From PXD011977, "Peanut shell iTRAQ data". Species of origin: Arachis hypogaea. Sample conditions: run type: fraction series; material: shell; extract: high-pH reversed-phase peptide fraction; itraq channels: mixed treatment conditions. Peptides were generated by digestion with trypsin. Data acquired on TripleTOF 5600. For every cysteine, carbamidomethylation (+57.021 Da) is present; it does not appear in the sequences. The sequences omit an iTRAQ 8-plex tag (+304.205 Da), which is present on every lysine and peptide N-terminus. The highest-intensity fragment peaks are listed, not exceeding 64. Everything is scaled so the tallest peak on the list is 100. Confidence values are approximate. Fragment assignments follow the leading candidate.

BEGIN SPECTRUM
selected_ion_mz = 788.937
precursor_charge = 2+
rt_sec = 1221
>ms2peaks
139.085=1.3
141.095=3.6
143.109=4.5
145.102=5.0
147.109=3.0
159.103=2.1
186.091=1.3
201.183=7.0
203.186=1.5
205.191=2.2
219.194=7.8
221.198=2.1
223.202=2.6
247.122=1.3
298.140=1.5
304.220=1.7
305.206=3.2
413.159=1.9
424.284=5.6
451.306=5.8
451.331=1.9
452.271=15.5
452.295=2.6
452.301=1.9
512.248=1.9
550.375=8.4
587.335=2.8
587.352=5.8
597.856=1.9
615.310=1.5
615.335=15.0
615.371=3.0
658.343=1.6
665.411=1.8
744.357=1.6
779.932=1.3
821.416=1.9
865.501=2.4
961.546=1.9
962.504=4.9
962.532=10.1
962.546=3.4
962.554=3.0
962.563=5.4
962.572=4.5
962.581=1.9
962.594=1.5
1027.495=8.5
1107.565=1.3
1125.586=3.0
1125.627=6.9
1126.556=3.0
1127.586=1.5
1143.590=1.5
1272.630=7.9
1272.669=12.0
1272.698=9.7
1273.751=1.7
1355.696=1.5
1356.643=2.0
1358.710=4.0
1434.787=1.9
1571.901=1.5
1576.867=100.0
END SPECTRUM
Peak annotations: {"a1": 424.284, "a2": 587.352, "b2": 615.335, "y3": 665.411, "precursor-H2O++": 779.932, "y5": 865.501, "y6": 962.546, "b6": 1027.495, "y7": 1125.627, "b7": 1126.556, "precursor": 1576.867}
Proposed peptide: FYPAEDVK (99%)
Monoisotopic mass: 1575.8758 Da
Cleavages seen: 6 of 7
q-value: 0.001
Observed mass: 1575.859 Da
Residues the ladder does not order: A4-E5